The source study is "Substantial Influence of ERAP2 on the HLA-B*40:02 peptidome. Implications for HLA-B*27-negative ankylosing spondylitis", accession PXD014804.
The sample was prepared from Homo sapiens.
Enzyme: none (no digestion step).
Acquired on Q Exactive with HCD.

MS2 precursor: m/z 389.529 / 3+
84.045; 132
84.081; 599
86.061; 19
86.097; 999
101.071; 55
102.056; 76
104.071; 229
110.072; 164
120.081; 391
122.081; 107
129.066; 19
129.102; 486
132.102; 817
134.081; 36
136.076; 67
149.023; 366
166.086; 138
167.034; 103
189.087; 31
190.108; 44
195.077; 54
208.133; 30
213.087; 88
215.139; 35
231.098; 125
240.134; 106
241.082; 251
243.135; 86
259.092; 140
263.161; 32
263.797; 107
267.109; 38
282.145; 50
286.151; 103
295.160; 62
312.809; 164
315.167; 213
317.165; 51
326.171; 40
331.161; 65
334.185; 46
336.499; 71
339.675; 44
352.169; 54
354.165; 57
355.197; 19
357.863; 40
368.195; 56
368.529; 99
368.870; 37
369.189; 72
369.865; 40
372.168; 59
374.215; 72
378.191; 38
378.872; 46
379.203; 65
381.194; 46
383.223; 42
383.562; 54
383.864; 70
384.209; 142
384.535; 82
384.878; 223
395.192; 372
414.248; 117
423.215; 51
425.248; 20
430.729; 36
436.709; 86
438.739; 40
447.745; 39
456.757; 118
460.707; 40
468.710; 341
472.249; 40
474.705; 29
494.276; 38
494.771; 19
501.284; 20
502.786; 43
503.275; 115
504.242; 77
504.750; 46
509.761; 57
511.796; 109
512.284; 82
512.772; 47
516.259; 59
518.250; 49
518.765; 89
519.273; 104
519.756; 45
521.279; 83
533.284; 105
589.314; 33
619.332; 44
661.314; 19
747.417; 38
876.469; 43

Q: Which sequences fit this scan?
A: HERTHQM[+15.9949]VL, probability 0.99

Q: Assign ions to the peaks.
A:
y1: 132.102
b2: 267.109
b3: 423.215
b5: 661.314
b5^2+: 331.161
b6^2+: 395.192
b7^2+: 468.710
b8^2+: 518.250
precursor-CH4SO^3+: 368.195
immonium E-H2O: 84.045
immonium L/I: 86.097
immonium Q: 101.071
immonium E: 102.056
immonium H: 110.072

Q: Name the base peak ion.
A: Ion immonium L/I is the peak at m/z 86.097: the immonium ion of leucine or isoleucine.